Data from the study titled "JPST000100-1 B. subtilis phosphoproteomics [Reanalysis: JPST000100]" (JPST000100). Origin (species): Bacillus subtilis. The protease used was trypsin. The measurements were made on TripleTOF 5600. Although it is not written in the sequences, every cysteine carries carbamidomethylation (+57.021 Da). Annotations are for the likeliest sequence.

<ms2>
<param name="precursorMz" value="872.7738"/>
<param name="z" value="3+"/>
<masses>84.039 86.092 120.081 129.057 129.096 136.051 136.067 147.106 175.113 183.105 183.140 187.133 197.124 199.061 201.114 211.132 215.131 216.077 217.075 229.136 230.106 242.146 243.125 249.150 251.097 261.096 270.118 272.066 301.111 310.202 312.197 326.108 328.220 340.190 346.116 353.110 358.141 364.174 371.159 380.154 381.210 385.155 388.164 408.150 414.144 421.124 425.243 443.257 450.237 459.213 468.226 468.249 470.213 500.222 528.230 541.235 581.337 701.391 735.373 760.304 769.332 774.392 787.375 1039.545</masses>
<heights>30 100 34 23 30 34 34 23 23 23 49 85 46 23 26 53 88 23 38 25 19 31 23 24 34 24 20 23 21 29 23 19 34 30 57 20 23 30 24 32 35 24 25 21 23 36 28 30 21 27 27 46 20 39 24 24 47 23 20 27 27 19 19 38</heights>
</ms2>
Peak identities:
m/z 328.22: b3
m/z 381.21: y3
m/z 450.24: y4-18
m/z 468.25: y4
m/z 581.34: y5
m/z 701.39: b6-18
m/z 1039.55: y9
Peptide: TLLYDIPIECMEVSEEIISYAK (prob. 60%); or something else (prob. 40%)
Observed mass: 2615.300 Da